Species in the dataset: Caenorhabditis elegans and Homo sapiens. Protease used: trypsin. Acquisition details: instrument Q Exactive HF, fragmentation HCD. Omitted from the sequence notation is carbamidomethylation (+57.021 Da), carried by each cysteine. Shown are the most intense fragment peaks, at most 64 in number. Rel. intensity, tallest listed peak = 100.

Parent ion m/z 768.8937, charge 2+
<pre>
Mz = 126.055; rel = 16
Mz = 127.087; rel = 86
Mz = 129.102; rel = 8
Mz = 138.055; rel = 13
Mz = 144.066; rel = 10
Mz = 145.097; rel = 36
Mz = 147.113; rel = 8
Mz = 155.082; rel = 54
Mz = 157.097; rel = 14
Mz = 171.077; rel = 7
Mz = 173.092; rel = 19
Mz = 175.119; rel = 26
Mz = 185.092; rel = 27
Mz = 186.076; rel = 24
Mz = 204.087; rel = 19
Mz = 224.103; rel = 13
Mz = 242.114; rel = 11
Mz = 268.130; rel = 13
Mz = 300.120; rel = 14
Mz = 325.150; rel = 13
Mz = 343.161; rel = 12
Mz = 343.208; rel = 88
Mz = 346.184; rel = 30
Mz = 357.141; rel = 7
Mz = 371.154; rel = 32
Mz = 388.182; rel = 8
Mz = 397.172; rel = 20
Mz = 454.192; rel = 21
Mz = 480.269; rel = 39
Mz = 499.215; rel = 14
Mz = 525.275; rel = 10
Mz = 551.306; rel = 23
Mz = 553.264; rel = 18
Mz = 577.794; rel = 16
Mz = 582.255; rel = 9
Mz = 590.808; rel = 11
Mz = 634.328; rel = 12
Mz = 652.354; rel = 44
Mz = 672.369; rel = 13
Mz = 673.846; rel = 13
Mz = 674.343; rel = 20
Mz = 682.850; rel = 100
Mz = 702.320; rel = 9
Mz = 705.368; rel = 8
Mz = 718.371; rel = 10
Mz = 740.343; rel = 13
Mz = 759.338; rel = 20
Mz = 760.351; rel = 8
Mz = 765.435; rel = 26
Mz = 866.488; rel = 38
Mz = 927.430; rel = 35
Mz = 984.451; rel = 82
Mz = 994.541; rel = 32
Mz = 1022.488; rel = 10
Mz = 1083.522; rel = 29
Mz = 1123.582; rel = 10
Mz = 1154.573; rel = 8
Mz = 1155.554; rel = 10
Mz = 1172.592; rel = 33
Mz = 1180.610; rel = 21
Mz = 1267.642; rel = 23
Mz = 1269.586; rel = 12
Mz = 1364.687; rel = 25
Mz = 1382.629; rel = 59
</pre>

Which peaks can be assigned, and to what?
a2+ (145.10) | b2-H2O+ (155.08) | int. PS-CO (157.10) | b2+ (173.09) | y1+ (175.12) | int. PS (185.09) | int. PSG-H2O (224.10) | int. PSG (242.11) | y3+ (343.21) | int. PSGE (371.15) | y4+ (480.27) | int. PSGEQ (499.22) | y5+ (551.31) | y11++ (590.81) | y12++ (634.33) | y6+ (652.35) | y13-H2O++ (673.85) | y13-NH3++ (674.34) | y13++ (682.85) | y14++ (718.37) | y7+ (765.44) | y8+ (866.49) | y9+ (994.54) | y10+ (1123.58) | y11+ (1180.61) | y12+ (1267.64) | y13+ (1364.69)

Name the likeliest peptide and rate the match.
TAPSGEQTLTAHPAR - 0.99

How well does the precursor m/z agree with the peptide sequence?
By calculation the m/z is 768.8919, which means an error of +2.4 ppm.

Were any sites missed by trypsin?
No missed sites.

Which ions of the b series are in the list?
b2.

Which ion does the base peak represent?
That's y13++ at m/z 682.850, in other words the last 13 residues (PSGEQTLTAHPAR), charge 2+.